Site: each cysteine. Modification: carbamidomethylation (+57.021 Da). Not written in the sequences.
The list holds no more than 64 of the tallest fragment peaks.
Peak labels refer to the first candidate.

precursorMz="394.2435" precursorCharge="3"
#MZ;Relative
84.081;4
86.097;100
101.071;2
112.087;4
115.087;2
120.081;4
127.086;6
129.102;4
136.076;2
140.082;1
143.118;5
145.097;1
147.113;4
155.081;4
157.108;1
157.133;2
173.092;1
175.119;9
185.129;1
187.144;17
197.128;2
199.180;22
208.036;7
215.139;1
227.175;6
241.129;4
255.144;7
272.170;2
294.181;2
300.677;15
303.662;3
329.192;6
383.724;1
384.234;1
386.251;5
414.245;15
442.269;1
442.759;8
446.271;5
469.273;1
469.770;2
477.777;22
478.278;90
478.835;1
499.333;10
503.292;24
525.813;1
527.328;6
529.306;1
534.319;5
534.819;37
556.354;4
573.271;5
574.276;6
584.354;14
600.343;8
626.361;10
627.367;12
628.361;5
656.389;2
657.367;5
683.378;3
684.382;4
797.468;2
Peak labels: 86.097: imm L/I, 477.777: y9^2+, 199.180: a2, 626.361: y6, 175.119: y1, 255.144: y2-17, 329.192: internal ATR, 227.175: b2, 534.319: y10^2+, 446.271: b9-18^2+, 112.087: imm R-17, 272.170: y2, 529.306: y5, 157.108: y1-18
Interpretation: LLATRPSGLPR (0.99)
Modified residues: none
Chemical formula: C52H93N17O14
Theoretical neutral mass: 1179.7088 Da
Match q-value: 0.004
Observed mass: 1179.709 Da
Order not shown by the fragments: A3-R5, S7-L9
Looks chimeric with: RVSALGPGGLTR, 3+, precursor 395.23. Ions: 414.245: b4, 503.292: y5, 527.328: b5, 584.354: b6, 600.343: y6, 657.367: y7

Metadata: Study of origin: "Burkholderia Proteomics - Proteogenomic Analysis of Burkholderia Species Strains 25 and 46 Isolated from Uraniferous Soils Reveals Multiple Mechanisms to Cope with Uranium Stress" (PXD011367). Sample organism: Burkholderia sp. H5.7(2011). Sample conditions: strain: SRS-46; genome: SAMN08567954; material: cells; treatment: uranyl nitrate; dose: 1000 µM uranium; time: 1 day; medium: 4 M medium with 0.04% yeast extract. Digestion: trypsin. Recorded on Q Exactive.